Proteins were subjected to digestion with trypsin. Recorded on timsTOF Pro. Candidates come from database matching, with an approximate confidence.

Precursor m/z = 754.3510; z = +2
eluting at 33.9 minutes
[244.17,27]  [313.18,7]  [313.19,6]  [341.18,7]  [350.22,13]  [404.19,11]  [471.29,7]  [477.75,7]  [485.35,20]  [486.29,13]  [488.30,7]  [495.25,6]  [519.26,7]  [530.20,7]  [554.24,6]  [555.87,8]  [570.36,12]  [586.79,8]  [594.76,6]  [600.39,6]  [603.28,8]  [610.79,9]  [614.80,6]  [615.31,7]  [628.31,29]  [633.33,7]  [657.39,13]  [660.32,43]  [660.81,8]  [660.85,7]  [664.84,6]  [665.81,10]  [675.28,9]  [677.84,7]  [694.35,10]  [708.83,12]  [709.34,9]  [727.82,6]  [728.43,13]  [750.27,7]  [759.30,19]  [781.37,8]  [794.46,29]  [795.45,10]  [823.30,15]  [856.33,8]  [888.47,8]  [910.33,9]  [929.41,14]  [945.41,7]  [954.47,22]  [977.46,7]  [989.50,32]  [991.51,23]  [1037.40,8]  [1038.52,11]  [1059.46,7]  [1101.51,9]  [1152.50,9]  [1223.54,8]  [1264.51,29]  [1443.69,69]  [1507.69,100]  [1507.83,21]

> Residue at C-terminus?
Lysine, i.e. K.

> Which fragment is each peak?
660.32 [y(11)(2+)], 628.31 [y(11)-CH4SO(2+)], 1264.51 [b(11)], 794.46 [y(7)], 244.17 [y(2)], 954.47 [y(8)], 657.39 [y(6)], 570.36 [y(5)], 1101.51 [y(9)], 586.79 [y(10)(2+)], 1037.40 [b(9)], 477.75 [y(8)(2+)], 341.18 [y(3)-NH3], 471.29 [y(4)]

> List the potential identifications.
GMFAM(ox)C(cam)HSVINPK
How sure: almost certain, 99%
Could also be: none found

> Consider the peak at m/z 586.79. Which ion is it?
The identity of the m/z 586.79 peak is y(10)(2+): the last 10 residues (AMCHSVINPK), charge 2+.

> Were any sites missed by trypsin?
No site was missed.